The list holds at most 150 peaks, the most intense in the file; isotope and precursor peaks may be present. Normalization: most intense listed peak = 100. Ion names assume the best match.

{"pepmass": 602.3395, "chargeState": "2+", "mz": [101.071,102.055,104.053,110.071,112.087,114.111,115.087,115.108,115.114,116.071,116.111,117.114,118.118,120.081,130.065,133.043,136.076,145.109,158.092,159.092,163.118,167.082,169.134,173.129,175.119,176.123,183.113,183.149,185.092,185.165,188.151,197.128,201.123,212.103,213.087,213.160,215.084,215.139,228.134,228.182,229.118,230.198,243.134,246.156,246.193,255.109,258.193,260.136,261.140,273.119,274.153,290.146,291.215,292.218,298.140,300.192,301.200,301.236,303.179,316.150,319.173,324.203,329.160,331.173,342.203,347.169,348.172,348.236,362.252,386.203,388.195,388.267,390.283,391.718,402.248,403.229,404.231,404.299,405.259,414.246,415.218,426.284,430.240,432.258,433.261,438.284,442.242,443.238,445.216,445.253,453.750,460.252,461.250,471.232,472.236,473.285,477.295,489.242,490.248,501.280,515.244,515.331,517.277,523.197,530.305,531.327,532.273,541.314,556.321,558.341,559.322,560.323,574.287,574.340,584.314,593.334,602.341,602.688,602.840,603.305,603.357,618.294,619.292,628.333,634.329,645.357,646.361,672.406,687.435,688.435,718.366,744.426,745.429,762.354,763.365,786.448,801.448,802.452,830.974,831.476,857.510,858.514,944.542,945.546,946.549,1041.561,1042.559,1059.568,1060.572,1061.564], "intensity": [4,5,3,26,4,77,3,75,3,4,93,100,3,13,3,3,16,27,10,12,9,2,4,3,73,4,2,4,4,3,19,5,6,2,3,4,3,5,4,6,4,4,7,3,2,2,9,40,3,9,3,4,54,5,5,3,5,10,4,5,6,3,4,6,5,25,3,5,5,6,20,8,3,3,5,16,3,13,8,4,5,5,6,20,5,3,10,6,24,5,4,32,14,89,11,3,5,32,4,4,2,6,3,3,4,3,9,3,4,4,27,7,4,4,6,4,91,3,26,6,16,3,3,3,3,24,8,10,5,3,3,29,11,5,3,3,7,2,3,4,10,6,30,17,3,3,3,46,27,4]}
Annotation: 117.114 = reporter, 116.111 = reporter, 602.341 = p^2, 114.111 = reporter, 115.108 = reporter, 175.119 = y1, 260.136 = b1, 460.252 = b3, 944.542 = y8, 744.426 = y6, 559.322 = b4, 145.109 = cleaved tag, 602.840 = p^2 M+1, 347.169 = b2, 645.357 = y5, 432.258 = a3, 945.546 = y8 M+1, 403.229 = y3, 745.429 = y6 M+1, 672.406 = b5, 158.092 = y1-NH3, 442.242 = b3-H2O, 857.510 = y7, 273.119 = y2-NH3, 532.273 = y4, 646.361 = y5 M+1, 560.323 = b4 M+1, 801.448 = b6, 386.203 = y3-NH3, 319.173 = a2, 858.514 = y7 M+1, 342.203 = int(VLE), 433.261 = a3 M+1, 102.055 = E immonium, 329.160 = b2-H2O, 290.146 = y2, 112.087 = R-NH3 immonium, 176.123 = y1 M+1, 593.334 = p-H2O^2, 348.172 = b2 M+1, 946.549 = y8 M+2, 115.114 = reporter, 531.327 = a4, 261.140 = b1 M+1, 300.192 = int(SIV), 118.118 = reporter M+1, 404.231 = y3 M+1, 541.314 = b4-H2O, 628.333 = y5-NH3, 515.244 = y4-NH3, 802.452 = b6 M+1
Proposed peptide: [iTRAQ4plex]-DSIVLELDR
Confidence in the match: secure, 99%
Calculated monoisotopic mass: 1202.6629 Da | Precursor error: +1.3 ppm | Explained intensity: 56% | Bonds covered: 8 of 8 | Organism: Mus musculus

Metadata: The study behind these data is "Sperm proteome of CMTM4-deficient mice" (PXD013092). Source organism: Mus musculus. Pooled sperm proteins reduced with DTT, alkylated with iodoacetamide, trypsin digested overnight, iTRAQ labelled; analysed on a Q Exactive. The sample: material: sperm; itraq mix: Cmtm4 knockout and wild type. Digested with trypsin. The instrument in this experiment was Q Exactive.